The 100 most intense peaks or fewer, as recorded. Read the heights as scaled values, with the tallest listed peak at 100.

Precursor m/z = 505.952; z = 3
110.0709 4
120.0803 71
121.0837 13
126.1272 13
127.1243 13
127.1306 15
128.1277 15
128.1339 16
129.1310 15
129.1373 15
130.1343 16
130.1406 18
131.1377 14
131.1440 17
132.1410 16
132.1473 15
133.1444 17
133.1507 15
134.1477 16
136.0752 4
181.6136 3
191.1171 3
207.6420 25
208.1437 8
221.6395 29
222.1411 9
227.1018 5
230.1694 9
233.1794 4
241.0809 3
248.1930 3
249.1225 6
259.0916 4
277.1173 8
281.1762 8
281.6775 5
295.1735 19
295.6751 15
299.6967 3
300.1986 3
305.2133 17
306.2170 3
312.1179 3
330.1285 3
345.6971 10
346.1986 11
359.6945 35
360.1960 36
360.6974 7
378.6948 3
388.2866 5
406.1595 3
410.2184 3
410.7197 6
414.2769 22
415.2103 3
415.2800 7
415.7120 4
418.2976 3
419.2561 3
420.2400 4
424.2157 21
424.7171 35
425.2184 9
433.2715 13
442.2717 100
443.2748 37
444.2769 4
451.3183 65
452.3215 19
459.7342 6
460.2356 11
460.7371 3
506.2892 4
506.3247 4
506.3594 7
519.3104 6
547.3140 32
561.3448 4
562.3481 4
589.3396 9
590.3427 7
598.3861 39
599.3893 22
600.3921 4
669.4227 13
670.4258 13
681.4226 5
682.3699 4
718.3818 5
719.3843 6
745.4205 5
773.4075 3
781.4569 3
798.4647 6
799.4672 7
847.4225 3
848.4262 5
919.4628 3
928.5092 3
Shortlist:
1) [+304.2071]-HFEEAFK[+304.2071] [almost certain]
Modifications: a TMTpro tag on the N-terminus and a TMTpro tag on K7; Calculated monoisotopic mass: 1514.8379 Da; Share of listed intensity explained: 71%; Bonds covered: 6 of 6; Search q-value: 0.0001; Organism: Homo sapiens; Residues whose order the peaks leave open: none
Peak identities: 110.0709 is imm. H, 120.0803 is imm. F, 121.0837 is imm. F 13C, 126.1272 is reporter, 127.1243 is reporter, 127.1306 is reporter, 128.1277 is reporter, 128.1339 is reporter, 129.1310 is reporter, 129.1373 is reporter, 130.1343 is reporter, 130.1406 is reporter, 131.1377 is reporter, 131.1440 is reporter, 132.1410 is reporter, 132.1473 is reporter, 133.1444 is reporter, 133.1507 is reporter, 134.1477 is reporter, 221.6395 is b(1)++, 222.1411 is b(1)++ 13C, 241.0809 is internal EE-H2O, 249.1225 is internal FE-CO, 259.0916 is internal EE, 277.1173 is internal FE, 295.1735 is b(2)++, 295.6751 is b(2)++ 13C, 299.6967 is y(2)++, 305.2133 is tag ion, 306.2170 is tag ion 13C, 312.1179 is internal EEA-H2O, 330.1285 is internal EEA, 359.6945 is b(3)++, 406.1595 is internal FEE, 414.2769 is a(1), 415.2103 is b(4)-H2O++, 415.2800 is a(1) 13C, 424.2157 is b(4)++, 442.2717 is b(1), 443.2748 is b(1) 13C, 444.2769 is b(1) 13C2, 451.3183 is y(1), 452.3215 is y(1) 13C, 459.7342 is b(5)++, 561.3448 is a(2), 589.3396 is b(2), 590.3427 is b(2) 13C, 598.3861 is y(2), 599.3893 is y(2) 13C, 600.3921 is y(2) 13C2, 669.4227 is y(3), 718.3818 is b(3), 798.4647 is y(4), 847.4225 is b(4)

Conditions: The biological material was derived from Homo sapiens. Recorded for this sample: material: Merkel cell carcinoma cells. Proteolysis was carried out with trypsin. Acquired on Orbitrap Eclipse with HCD.